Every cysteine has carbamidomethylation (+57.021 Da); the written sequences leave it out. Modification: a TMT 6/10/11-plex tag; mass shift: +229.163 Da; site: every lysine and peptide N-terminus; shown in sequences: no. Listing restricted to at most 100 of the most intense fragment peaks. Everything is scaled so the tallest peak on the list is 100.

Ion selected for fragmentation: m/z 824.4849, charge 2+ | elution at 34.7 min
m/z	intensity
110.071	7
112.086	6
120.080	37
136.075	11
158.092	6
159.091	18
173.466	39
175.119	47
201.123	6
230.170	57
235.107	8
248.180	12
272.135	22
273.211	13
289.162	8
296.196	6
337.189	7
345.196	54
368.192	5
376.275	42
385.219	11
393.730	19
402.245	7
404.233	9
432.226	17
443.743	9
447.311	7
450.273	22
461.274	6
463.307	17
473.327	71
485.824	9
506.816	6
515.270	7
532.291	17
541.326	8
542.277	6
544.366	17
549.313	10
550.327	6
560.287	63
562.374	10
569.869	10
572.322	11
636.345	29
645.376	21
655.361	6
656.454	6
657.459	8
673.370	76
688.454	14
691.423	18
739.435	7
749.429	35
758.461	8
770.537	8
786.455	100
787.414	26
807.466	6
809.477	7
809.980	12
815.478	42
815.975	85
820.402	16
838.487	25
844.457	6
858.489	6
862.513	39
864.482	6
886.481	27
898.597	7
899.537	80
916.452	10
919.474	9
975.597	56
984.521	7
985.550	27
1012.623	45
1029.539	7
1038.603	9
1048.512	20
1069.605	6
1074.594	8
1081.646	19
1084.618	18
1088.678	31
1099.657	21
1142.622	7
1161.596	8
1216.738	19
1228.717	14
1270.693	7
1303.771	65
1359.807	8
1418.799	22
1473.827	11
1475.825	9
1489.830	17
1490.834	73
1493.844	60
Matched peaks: y1 +R = 175.119 | y2 +N = 289.162 | y3 +L = 402.245 | y4 +F = 549.313 | y5 +S = 636.345 | y6 +L = 749.429 | y7 +L = 862.513 | y8 +L = 975.597 | y9 +I = 1088.678 | y10 +Q = 1216.738 | y11 +S = 1303.771 | b1 +D = 345.196 | b2 +S = 432.226 | b3 +Q = 560.287 | b4 +I = 673.370 | b5 +L = 786.455 | b6 +L = 899.537 | b7 +L = 1012.623 | b8 +S = 1099.657 | b10 +FL = 1359.807 | y1-17 = 158.092 | y2-17 = 272.135 | y3-17 = 385.219 | b3-18 = 542.277 | b4-18 = 655.361 | b8-18 = 1081.646 | b9-18 = 1228.717 | a2 = 404.233 | a3 = 532.291 | a4 = 645.376 | a5 = 758.461 | precursor-18^2 = 815.478 | precursor-17^2 = 815.975 | internal LS = 201.123 | internal SF = 235.107 | internal LLSF = 461.274 | imm. R-17 = 112.086 | imm. F = 120.080 | intact tag = 230.170
Assignment: DSQILLLSFLNR (99%)
Molecular formula: C72[13C]4H127N18[15N]O21
Calculated mass: 1646.9558 Da
Mass error: -0.4 ppm
Intensity explained: 56%
Cleavages seen: 11 of 11
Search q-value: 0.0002
Protein's organism: Chaetomium thermophilum
Residues the ladder does not order: none

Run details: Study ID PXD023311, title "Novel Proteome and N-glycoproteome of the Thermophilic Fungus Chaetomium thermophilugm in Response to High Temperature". Organism: Thermochaetoides thermophila. Conditions of this sample: strain: CGMCC 3.17990; material: mycelium; medium: CCM medium; time: 3 days growth; temperature: 30, 50 and 55 °C mixed in one TMT set; fraction: 10. Enzymatic digestion was performed using trypsin. MS2 spectra: HCD, acquired on Q Exactive Plus.